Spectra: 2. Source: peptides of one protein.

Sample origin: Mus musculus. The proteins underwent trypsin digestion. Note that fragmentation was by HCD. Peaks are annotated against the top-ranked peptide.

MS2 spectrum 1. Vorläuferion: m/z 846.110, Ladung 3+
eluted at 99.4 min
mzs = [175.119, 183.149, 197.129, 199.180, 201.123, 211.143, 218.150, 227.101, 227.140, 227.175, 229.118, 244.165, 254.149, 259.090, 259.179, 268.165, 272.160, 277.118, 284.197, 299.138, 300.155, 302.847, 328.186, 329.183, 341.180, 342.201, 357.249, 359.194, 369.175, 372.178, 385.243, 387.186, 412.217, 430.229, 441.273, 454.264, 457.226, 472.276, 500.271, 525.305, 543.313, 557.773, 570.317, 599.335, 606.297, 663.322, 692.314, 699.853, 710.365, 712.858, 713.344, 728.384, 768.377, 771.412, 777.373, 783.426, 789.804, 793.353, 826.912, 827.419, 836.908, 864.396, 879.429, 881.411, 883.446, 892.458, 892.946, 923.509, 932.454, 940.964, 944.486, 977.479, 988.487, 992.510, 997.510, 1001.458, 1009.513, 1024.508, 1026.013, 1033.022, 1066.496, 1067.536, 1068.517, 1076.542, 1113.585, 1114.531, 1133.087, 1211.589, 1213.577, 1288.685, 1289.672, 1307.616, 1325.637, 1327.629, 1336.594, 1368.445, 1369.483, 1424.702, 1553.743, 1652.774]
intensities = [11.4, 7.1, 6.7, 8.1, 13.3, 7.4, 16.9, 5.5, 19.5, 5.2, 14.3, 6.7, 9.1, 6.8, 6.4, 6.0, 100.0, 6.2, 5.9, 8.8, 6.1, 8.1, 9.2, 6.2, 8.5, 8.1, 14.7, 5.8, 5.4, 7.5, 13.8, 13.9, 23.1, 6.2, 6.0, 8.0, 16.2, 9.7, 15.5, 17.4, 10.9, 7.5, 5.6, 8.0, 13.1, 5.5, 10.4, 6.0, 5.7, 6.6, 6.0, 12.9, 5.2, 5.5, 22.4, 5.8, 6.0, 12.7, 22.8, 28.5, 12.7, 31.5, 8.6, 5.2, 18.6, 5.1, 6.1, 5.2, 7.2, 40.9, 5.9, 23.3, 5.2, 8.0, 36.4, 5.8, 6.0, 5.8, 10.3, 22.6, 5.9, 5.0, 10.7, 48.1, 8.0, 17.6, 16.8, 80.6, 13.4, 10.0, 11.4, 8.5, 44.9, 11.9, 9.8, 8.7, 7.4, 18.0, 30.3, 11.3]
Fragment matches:
LL-CO internal 199.180
y2-NH3+ 201.123
y2+ 218.150
LL internal 227.175
LD internal 229.118
a3+ 244.165
b3-H2O+ 254.149
EE internal 259.090
b3+ 272.160
GLL internal 284.197
ALD internal 300.155
DLV internal 328.186
y3-H2O+ 329.183
LDL internal 342.201
a4+ 357.249
b4+ 385.243
SALD internal 387.186
LDLV internal 441.273
b5-H2O+ 454.264
DLVE internal 457.226
b5+ 472.276
b6-H2O+ 525.305
b6+ 543.313
y10++ 557.773
y11++ 606.297
y12++ 663.322
y6+ 692.314
y13++ 712.858
y14-H2O++ 768.377
b8+ 771.412
y14++ 777.373
y7+ 793.353
y15++ 826.912
y15++ iso1 827.419
y8+ 864.396
y16++ 883.446
y17-NH3++ 932.454
y17++ 940.964
y9+ 977.479
y18-H2O++ 988.487
y18++ 997.510
y19-NH3++ 1024.508
y19++ 1033.022
y20-H2O++ 1067.536
y20++ 1076.542
y10+ 1114.531
y21++ 1133.087
y11+ 1211.589
y12-H2O+ 1307.616
y12+ 1325.637
y13+ 1424.702
y14+ 1553.743
Call: TGLLSALDLVEVNPHLATSEEEAK
Assignment confidence: high, 99%

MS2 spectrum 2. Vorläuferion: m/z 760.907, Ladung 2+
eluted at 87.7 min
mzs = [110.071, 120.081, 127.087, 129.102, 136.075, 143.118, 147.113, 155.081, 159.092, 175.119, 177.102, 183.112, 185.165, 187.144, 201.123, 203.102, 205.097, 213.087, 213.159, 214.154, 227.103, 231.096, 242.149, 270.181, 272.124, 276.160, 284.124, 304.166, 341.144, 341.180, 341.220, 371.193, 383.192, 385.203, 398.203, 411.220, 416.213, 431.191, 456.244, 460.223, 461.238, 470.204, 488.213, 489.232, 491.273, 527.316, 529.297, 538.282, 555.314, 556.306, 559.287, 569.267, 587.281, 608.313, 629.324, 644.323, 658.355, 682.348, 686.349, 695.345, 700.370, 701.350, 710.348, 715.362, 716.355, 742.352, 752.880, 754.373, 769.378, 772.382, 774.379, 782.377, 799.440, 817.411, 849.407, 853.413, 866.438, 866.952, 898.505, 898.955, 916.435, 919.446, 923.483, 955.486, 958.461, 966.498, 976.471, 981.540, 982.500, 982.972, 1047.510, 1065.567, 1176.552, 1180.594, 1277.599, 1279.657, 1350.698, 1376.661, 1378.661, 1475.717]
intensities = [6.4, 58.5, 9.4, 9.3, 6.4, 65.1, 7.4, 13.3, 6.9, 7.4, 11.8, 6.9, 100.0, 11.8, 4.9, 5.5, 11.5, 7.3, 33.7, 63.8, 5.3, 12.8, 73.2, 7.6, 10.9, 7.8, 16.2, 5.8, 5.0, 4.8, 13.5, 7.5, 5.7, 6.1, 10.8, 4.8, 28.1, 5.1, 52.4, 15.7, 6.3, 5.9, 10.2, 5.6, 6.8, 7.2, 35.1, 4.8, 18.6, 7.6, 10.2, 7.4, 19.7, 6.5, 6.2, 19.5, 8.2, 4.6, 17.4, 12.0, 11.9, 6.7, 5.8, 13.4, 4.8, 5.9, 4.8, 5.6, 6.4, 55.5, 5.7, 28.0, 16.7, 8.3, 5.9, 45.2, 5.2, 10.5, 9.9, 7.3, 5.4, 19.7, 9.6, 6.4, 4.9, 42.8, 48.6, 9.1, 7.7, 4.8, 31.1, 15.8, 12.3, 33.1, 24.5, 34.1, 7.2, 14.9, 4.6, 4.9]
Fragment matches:
imm F 120.081
a1+ 143.118
y1+ 175.119
a2+ 214.154
b2+ 242.149
b3+ 341.220
b4+ 456.244
a5+ 527.316
b5+ 555.314
y5+ 608.313
y6+ 695.345
y7+ 782.377
y8+ 853.413
y9+ 966.498
y10+ 1065.567
y11+ 1180.594
y12+ 1279.657
y13+ 1350.698
Call: [Carbamidomethyl]-LAVDVIASSFGQTR
Assignment confidence: fairly high, 85%

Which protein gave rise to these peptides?
Arginase-2, mitochondrial (Arg2, O08691).

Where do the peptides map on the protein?
TGLLSALDLVEVNPHLATSEEEAK (286-309), LAVDVIASSFGQTR (314-327).

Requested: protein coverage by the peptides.
11% of the protein: 38 of 354 residues.